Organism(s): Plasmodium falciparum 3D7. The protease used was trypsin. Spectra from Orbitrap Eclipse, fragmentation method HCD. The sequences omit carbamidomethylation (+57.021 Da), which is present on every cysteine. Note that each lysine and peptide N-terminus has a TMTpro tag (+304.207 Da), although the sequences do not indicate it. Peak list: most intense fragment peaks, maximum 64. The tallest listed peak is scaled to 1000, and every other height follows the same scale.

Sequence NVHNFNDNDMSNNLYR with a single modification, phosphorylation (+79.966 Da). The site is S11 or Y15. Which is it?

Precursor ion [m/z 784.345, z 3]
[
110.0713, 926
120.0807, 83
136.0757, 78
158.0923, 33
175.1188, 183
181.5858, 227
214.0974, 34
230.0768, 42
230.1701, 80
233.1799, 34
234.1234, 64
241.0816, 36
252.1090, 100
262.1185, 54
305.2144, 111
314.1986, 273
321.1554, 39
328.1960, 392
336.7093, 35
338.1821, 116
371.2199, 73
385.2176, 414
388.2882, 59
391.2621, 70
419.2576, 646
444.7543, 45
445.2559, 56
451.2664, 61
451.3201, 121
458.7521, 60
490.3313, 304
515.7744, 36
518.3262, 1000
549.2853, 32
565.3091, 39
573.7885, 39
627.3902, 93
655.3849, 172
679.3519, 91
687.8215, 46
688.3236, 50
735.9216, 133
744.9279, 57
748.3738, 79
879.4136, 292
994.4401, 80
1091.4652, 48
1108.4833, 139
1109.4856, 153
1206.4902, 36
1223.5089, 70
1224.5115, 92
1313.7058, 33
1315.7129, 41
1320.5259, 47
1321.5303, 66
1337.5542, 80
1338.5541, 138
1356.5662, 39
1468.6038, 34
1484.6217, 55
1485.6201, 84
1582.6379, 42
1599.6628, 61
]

Take y2 at 338.1821, y3 at 451.2664 and y5 at 679.3519: this evidence fits S11 and not Y15. Localized to S11: NVHNFNDNDMS(ph)NNLYR.

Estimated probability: 99%
Identified fragments:
y1 +R 175.1188
y2 +Y 338.1821
y3 +L 451.2664
y4 +N 565.3091
y5 +N 679.3519
b1 +N 419.2576
b2 +V 518.3262
b3 +H 655.3849
b3 2+ 328.1960
b4 2+ +N 385.2176
b5 2+ +F 458.7521
b6 2+ +N 515.7744
b9 2+ +DND 687.8215
y1-NH3 158.0923
y2-NH3 321.1554
y6-H3PO4 748.3738
y7-H3PO4 879.4136
y8-H3PO4 994.4401
y9-H3PO4 1108.4833
y10-H3PO4 1223.5089
y11-H3PO4 1337.5542
y12-H3PO4 1484.6217
a1 391.2621
a2 490.3313
a3 627.3902
internal ND 230.0768
internal NF-CO 234.1234
internal HN 252.1090
internal NF 262.1185
immonium H 110.0713
immonium F 120.0807
immonium Y 136.0757
cleaved tag 305.2144
b9 2+ isotope 688.3236
y9-H3PO4 isotope 1109.4856
y10-H3PO4 isotope 1224.5115
y12-H3PO4 isotope 1485.6201